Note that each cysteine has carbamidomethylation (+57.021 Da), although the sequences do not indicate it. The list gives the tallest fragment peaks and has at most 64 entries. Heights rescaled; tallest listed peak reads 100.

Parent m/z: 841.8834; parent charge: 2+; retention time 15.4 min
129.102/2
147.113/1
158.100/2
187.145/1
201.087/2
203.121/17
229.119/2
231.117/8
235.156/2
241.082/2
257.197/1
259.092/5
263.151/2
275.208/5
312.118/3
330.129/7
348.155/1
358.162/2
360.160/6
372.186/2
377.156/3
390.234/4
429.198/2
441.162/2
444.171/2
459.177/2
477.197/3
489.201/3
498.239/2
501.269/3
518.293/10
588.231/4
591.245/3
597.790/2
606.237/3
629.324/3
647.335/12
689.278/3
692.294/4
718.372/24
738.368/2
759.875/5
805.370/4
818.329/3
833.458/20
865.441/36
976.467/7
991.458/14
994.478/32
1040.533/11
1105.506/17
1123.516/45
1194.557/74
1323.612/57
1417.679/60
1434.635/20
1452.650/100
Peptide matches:
- MVEEAEEFAEQDKK, probability 0.99
Modifications: none | Chemical formula: C71H111N17O28S | Calculated monoisotopic mass: 1681.7505 Da | Share of listed intensity explained: 78% | Bond coverage: 12 of 13 | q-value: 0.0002 | Residues whose order the peaks leave open: M1-V2
Ion assignments:
mz,ion
129.10,y1-H2O
147.11,y1
201.09,int EA
203.12,a2
229.12,int VE
231.12,b2
241.08,int EE-H2O
257.20,y2-H2O
259.09,int EE
275.21,y2
312.12,int EEA-H2O
330.13,int EEA
348.16,int EFA
358.16,int VEE
360.16,b3
372.19,int QDK
390.23,y3
429.20,int VEEA
444.17,int AEQD
477.20,int AEEF
489.20,b4
501.27,y4-NH3
518.29,y4
597.79,y10++
629.32,y5-H2O
647.34,y5
689.28,b6
718.37,y6
818.33,b7
865.44,y7
976.47,y8-H2O
994.48,y8
1105.51,y9-H2O
1123.52,y9
1194.56,y10
1323.61,y11
1434.64,y12-H2O
1452.65,y12

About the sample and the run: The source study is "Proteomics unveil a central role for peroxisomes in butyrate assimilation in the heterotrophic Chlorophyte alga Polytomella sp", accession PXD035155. This one is from Polytomella sp. SAG 198.80. Sample details: strain: SAG 198.80; material: cells; medium: HBP medium with butyrate (1 gC/L); time: exponential growth phase. Proteolytic enzyme: trypsin. Recorded on Q Exactive HF.